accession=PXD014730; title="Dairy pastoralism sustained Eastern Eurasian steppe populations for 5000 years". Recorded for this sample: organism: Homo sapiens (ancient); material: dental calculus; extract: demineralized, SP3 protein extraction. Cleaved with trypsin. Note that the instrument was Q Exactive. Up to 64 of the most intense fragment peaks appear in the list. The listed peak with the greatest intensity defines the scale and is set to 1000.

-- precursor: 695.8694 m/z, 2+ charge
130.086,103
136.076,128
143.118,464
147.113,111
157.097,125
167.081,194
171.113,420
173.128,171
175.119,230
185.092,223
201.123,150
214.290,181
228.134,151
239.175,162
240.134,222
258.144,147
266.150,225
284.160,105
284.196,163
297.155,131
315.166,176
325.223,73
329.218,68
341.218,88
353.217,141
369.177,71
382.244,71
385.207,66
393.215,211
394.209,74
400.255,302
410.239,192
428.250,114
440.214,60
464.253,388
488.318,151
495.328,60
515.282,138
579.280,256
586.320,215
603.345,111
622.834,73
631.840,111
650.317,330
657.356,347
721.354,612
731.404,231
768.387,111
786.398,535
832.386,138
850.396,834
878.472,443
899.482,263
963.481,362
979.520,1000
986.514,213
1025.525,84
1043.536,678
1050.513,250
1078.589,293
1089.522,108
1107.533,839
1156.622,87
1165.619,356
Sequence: GLIGSIEAADAM[Oxidation]VK, firm, 99%
Mods: oxidation on M12 | Molecular formula: C59H103N15O21S | Monoisotopic mass: 1389.7174 Da | Intensity explained: 61% | Backbone bonds with an ion: 11 of 13 | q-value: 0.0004 | Neutral mass: 1389.724 Da
Fragment annotation:
1107.53 → y11
850.40 → y8
1043.54 → y11-CH4SO
721.35 → y7
786.40 → y8-CH4SO
143.12 → a2
171.11 → b2
464.25 → y4
963.48 → y9
657.36 → y7-CH4SO
650.32 → y6
400.26 → a5
899.48 → y9-CH4SO
579.28 → y5
1050.51 → y10
240.13 → int(IGS-H2O)
586.32 → y6-CH4SO
986.51 → y10-CH4SO
393.22 → y3
410.24 → b5-H2O
284.20 → b3
258.14 → int(IGS)
515.28 → y5-CH4SO
832.39 → y8-H2O
428.25 → b5
147.11 → y1
1089.52 → y11-H2O
130.09 → y1-NH3
341.22 → b4
1156.62 → y12-CH4SO
329.22 → y3-CH4SO
385.21 → int(IEAA)